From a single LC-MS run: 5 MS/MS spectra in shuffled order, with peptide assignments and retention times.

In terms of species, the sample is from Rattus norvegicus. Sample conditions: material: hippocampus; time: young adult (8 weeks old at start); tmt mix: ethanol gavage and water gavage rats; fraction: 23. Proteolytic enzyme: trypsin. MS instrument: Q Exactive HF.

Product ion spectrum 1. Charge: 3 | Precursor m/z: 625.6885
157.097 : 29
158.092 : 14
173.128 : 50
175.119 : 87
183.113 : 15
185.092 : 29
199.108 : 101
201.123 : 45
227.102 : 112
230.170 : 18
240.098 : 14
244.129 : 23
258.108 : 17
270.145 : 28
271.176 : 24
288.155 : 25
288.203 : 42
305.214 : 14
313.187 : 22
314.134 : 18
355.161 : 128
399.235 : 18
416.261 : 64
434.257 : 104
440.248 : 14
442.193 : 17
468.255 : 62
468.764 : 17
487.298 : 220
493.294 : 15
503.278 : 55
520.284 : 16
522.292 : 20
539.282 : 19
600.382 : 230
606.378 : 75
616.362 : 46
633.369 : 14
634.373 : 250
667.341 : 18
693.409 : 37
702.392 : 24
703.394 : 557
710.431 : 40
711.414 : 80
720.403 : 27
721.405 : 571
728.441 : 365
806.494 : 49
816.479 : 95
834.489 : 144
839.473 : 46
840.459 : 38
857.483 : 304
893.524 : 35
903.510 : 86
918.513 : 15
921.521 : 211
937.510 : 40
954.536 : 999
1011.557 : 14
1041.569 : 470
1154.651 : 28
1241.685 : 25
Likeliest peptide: (+304.21)-ESISLSPEQLAQLR - almost certain, 99%
Peak labels:
int(SP-28): 157.097
y1-17: 158.092
int(SI-28): 173.128
y1: 175.119
int(SI-18): 183.113
int(SP): 185.092
int(PE-28): 199.108
int(SI): 201.123
int(PE): 227.102
int(EQ-18): 240.098
int(EQ): 258.108
int(SIS-18): 270.145
y2-17: 271.176
int(SIS): 288.155
y2: 288.203
whole tag: 305.214
int(QLA): 313.187
int(SPE): 314.134
int(PEQ): 355.161
y3-17: 399.235
y3: 416.261
b1: 434.257
int(SPEQ): 442.193
y8-18^2+: 468.764
y4: 487.298
a2: 493.294
b2-18: 503.278
int(PEQLA): 539.282
y5: 600.382
a3: 606.378
b3-18: 616.362
b3: 634.373
int(PEQLAQ): 667.341
a4: 693.409
b4-18: 703.394
y6-17: 711.414
b4: 721.405
y6: 728.441
a5: 806.494
b5-18: 816.479
b5: 834.489
y7-18: 839.473
y7-17: 840.459
y7: 857.483
a6: 893.524
b6-18: 903.510
b6: 921.521
y8-17: 937.510
y8: 954.536
y9: 1041.569
y10: 1154.651
y11: 1241.685
Retention time: 78.0 min

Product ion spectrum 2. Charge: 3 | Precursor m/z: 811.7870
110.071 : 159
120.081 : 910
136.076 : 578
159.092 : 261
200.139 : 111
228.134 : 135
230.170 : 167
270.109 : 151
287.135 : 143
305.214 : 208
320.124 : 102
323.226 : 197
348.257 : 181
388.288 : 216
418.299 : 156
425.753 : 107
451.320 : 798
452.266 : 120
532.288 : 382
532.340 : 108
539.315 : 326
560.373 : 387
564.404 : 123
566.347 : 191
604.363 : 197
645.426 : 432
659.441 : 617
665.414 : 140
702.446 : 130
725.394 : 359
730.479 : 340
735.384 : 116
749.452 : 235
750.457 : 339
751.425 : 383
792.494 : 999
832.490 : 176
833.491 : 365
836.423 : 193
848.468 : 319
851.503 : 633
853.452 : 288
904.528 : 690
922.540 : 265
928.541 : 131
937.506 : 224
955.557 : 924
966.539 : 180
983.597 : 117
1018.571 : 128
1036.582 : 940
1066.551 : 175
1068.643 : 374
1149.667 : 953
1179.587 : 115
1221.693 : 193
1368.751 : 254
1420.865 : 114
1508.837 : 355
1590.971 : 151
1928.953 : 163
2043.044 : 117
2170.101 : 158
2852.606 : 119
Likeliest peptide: (+304.21)-LNLFYLANDVIQNC(+57.02)K(+304.21) - almost certain, 99%
Peak labels:
immonium F: 120.081
immonium Y: 136.076
whole tag: 305.214
b1: 418.299
y1: 451.320
b2: 532.340
b3: 645.426
y3: 725.394
b4: 792.494
y4-17: 836.423
y4: 853.452
b5: 955.557
y5: 966.539
b6: 1068.643
b9: 1368.751
Retention time: 101.1 min

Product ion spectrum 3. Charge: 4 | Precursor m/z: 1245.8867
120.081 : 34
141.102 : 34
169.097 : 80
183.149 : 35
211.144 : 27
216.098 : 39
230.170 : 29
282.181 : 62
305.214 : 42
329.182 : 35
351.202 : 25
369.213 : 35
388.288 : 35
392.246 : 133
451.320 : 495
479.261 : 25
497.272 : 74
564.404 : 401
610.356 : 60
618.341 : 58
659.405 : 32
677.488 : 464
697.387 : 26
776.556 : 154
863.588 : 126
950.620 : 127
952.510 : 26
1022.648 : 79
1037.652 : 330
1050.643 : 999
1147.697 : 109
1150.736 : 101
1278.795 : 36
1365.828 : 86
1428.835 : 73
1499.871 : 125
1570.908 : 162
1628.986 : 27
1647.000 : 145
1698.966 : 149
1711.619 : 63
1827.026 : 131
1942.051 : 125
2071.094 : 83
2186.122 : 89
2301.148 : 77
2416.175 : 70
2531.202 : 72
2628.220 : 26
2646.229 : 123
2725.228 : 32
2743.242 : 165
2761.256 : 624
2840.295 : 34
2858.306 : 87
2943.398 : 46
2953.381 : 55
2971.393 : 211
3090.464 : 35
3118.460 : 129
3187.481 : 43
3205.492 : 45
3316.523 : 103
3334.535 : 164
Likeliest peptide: (+304.21)-SPEK(+304.21)PPPSAAQQDEDDDDDDPLFSEPALSQISSSVLLK(+304.21) - almost certain, 99%
Peak labels:
immonium F: 120.081
int(PA-28): 141.102
int(PA): 169.097
int(PL-28): 183.149
int(PL): 211.144
int(SQ): 216.098
int(PAL): 282.181
whole tag: 305.214
int(LSQ): 329.182
int(PALS): 369.213
b1: 392.246
y1: 451.320
int(PALSQ): 497.272
y2: 564.404
int(PALSQI): 610.356
b3: 618.341
int(PEK(+304.21)): 659.405
y3: 677.488
y4: 776.556
y5: 863.588
y6: 950.620
a4: 1022.648
y7: 1037.652
b4: 1050.643
b5: 1147.697
y8: 1150.736
y9: 1278.795
y10: 1365.828
b8: 1428.835
b9: 1499.871
b10: 1570.908
y13-18: 1628.986
y13: 1647.000
b11: 1698.966
b12: 1827.026
b13: 1942.051
b14: 2071.094
b15: 2186.122
b16: 2301.148
b17: 2416.175
b18: 2531.202
b19-18: 2628.220
b19: 2646.229
b20-18: 2743.242
b20: 2761.256
b21-18: 2840.295
b21: 2858.306
a22: 2943.398
b22-18: 2953.381
b22: 2971.393
a23: 3090.464
b23: 3118.460
b24-18: 3187.481
b24: 3205.492
b25-18: 3316.523
b25: 3334.535
Retention time: 94.6 min

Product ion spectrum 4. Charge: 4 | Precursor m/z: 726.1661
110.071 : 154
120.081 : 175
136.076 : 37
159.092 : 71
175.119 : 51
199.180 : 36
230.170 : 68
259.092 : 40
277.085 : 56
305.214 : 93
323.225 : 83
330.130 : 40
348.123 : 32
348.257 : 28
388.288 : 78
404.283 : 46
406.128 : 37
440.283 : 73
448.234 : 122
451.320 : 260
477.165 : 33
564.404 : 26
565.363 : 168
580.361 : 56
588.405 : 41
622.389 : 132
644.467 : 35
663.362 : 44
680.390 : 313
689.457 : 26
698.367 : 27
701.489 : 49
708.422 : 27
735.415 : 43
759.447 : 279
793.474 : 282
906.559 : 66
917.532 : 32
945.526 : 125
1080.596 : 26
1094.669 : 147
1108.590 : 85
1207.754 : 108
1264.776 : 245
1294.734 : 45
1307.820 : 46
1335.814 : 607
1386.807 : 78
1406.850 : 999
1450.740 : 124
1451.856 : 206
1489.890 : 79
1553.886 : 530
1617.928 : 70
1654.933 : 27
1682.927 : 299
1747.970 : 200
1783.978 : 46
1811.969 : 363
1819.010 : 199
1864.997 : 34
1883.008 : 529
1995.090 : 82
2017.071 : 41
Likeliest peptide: (+304.21)-K(+304.21)IEDLGAAM(+15.99)EEALILDNK(+304.21) - almost certain, 99%
Peak labels:
int(EE): 259.092
int(M(+15.99)E): 277.085
whole tag: 305.214
int(EEA): 330.130
int(AM(+15.99)E): 348.123
int(M(+15.99)EE): 406.128
y1: 451.320
int(AM(+15.99)EE): 477.165
y2: 565.363
y3-17: 663.362
y3: 680.390
y4: 793.474
y5: 906.559
b4: 1094.669
b5: 1207.754
b6: 1264.776
a7: 1307.820
b7: 1335.814
b8: 1406.850
b9-64: 1489.890
b9: 1553.886
a10: 1654.933
b10: 1682.927
b11-64: 1747.970
a11: 1783.978
b11: 1811.969
b12-64: 1819.010
b12-18: 1864.997
b12: 1883.008
Retention time: 80.4 min

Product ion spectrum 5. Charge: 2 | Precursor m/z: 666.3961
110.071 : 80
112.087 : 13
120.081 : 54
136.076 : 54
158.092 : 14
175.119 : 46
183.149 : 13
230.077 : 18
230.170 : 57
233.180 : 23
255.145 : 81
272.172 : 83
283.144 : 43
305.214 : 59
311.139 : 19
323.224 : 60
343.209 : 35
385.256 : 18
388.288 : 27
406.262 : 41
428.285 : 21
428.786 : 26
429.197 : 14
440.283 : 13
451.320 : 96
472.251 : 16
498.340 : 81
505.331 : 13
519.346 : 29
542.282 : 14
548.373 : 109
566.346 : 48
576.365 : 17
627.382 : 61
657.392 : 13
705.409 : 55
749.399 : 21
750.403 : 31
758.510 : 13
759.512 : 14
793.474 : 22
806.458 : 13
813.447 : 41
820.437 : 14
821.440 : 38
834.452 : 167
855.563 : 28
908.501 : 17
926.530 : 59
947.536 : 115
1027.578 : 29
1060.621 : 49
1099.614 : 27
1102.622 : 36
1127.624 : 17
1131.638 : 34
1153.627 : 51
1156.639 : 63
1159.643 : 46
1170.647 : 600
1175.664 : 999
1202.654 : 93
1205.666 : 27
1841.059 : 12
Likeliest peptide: (+304.21)-TIGEELLPR - almost certain, 99%
Peak labels:
immonium R-17: 112.087
y1-17: 158.092
y1: 175.119
y2-17: 255.145
y2: 272.172
whole tag: 305.214
y3: 385.256
b1: 406.262
int(IGEE): 429.197
y4: 498.340
b2: 519.346
a3: 548.373
b3: 576.365
y5: 627.382
parent-18^2+: 657.392
b4: 705.409
a5: 806.458
y7: 813.447
b5: 834.452
y8: 926.530
b6: 947.536
b7: 1060.621
Retention time: 65.6 min